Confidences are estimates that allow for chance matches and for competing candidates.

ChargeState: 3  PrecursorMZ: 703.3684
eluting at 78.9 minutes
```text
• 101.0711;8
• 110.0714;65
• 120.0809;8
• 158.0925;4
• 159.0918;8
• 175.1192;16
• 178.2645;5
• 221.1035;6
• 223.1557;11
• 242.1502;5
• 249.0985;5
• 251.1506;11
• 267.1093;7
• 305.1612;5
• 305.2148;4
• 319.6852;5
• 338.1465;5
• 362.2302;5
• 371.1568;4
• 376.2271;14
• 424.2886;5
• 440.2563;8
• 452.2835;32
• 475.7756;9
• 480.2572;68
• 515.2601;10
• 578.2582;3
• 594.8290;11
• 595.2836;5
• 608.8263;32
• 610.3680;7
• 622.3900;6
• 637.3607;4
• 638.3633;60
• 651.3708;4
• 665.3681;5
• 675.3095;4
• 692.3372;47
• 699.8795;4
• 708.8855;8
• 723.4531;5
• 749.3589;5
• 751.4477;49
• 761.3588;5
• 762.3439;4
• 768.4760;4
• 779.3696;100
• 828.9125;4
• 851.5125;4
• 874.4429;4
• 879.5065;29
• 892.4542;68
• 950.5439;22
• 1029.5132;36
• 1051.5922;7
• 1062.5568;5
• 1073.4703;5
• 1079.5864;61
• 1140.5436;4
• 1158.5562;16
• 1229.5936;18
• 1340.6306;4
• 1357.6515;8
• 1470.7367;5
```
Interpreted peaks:
y1 +R 175.1192
y4 +ASF 480.2572
y5 +D 595.2836
y6 +P 692.3372
y7 +S 779.3696
y8 +L 892.4542
y9 +H 1029.5132
y9++ 515.2601
y10 +E 1158.5562
y11 +A 1229.5936
y12 +Q 1357.6515
y13 +L 1470.7367
y14++ +W 828.9125
b1 +[+304.2071]-F 452.2835
b2 +W 638.3633
b3 +L 751.4477
b4 +Q 879.5065
b5 +A 950.5439
b6 +E 1079.5864
b7++ +H 608.8263
b8++ +L 665.3681
b9++ +S 708.8855
y1-NH3 158.0925
y2-NH3 305.1612
y5-NH3 578.2582
y6-NH3 675.3095
y7-H2O 761.3588
y7-NH3 762.3439
y8-H2O 874.4429
y10-H2O 1140.5436
y12-NH3 1340.6306
b6-NH3 1062.5568
b9-H2O++ 699.8795
a1 424.2886
a2 610.3680
a3 723.4531
a4 851.5125
a6 1051.5922
int(HL-CO) 223.1557
int(LQ) 242.1502
int(EH-H2O) 249.0985
int(HL) 251.1506
int(EH) 267.1093
int(AEH) 338.1465
int(SPDA) 371.1568
imm. Q 101.0711
imm. H 110.0714
imm. F 120.0809
imm. W 159.0918
intact tag 305.2148
Putative IDs:
* [+304.2071]-FWLQAEHLSPDASFR	secure
Modifications: a TMTpro tag on the N-terminus
Theoretical neutral mass: 2107.0812 Da
Error: +1.0 ppm
Intensity explained: 91%
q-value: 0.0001

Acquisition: Sample from Mus musculus. Conditions of this sample: material: heart. Proteolytic enzyme: trypsin. The instrument in this experiment was Orbitrap Fusion Lumos; ions were fragmented by HCD.